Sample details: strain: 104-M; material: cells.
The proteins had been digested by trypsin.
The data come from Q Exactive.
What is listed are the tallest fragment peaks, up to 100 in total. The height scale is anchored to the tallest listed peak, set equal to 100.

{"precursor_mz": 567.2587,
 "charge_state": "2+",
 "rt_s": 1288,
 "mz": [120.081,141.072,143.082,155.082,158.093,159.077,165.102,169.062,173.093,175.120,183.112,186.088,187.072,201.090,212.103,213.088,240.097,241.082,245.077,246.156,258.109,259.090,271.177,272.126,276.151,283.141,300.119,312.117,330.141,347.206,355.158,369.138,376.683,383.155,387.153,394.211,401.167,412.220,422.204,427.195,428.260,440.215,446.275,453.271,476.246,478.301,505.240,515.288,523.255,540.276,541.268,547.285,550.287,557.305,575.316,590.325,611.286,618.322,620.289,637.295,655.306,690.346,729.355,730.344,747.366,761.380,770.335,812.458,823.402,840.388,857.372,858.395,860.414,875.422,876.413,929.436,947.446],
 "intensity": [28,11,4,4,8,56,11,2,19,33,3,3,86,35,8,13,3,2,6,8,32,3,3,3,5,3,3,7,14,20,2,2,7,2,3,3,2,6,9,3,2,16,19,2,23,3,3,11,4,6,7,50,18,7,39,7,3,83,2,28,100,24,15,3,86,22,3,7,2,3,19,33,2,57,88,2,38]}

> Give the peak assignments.
143.08 [internal AA]; 155.08 [internal TA-H2O]; 158.09 [y1-NH3]; 159.08 [a2]; 169.06 [b2-H2O]; 173.09 [internal TA]; 175.12 [y1]; 187.07 [b2]; 240.10 [b3-H2O]; 246.16 [y2]; 258.11 [b3]; 272.13 [internal AAE]; 347.21 [y3]; 369.14 [b4-H2O]; 387.15 [b4]; 401.17 [internal AAEE]; 476.25 [y4]; 547.29 [y5]; 618.32 [y6]; 729.36 [y7-H2O]; 730.34 [y7-NH3]; 747.37 [y7]; 858.40 [y8-H2O]; 876.41 [y8]; 929.44 [y9-H2O]; 947.45 [y9]

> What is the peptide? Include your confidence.
DAAEEAAETAR - very strong, 99%